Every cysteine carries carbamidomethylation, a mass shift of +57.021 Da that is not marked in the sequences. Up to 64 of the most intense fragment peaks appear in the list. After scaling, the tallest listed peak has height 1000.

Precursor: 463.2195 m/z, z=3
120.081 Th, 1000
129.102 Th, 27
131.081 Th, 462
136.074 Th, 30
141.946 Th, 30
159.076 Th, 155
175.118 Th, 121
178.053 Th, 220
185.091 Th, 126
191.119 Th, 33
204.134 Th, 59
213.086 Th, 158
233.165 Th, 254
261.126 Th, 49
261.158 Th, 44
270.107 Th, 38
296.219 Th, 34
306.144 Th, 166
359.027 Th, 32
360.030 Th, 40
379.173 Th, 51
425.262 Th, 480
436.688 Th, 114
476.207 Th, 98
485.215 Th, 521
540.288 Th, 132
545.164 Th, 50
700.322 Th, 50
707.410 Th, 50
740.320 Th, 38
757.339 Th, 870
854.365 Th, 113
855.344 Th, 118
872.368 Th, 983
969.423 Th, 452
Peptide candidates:
  SAFLPDGCDHLR	99%
PTMs: only the fixed ones | Elemental formula: C59H90N18O19S | Calculated mass: 1386.6350 Da | Bond coverage: 9 of 11 | Protein match: Gem-associated protein 5 (GEMIN5, Q8TEQ6) | Peptide ends: one end was not made by the enzyme | Stretches of unproven order: S1-A2, H10-L11
Ions assigned:
120.081 Th, 1000 imm(F)
129.102 Th, 27 unassigned
131.081 Th, 462 a2
136.074 Th, 30 unassigned
141.946 Th, 30 unassigned
159.076 Th, 155 b2
175.118 Th, 121 y1
178.053 Th, 220 unassigned
185.091 Th, 126 int. PD-CO
191.119 Th, 33 unassigned
204.134 Th, 59 unassigned
213.086 Th, 158 int. PD
233.165 Th, 254 int. FL-CO
261.126 Th, 49 unassigned
261.158 Th, 44 int. FL
270.107 Th, 38 int. PDG
296.219 Th, 34 unassigned
306.144 Th, 166 b3
359.027 Th, 32 unassigned
360.030 Th, 40 unassigned
379.173 Th, 51 y6++
425.262 Th, 480 y3
436.688 Th, 114 y7++
476.207 Th, 98 y8-H2O++
485.215 Th, 521 y8++
540.288 Th, 132 y4
545.164 Th, 50 int. PDGCD
700.322 Th, 50 y5
707.410 Th, 50 unassigned
740.320 Th, 38 y6-NH3
757.339 Th, 870 y6
854.365 Th, 113 y7-H2O
855.344 Th, 118 y7-NH3
872.368 Th, 983 y7
969.423 Th, 452 y8

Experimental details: The material is from Homo sapiens. Experimental condition: strain: HepG2; material: cell lysate; extract: anti-Flag pull-down; time: 24 h after adenovirus. The enzyme used for digestion was trypsin. Recorded with HCD fragmentation (instrument: Orbitrap Fusion).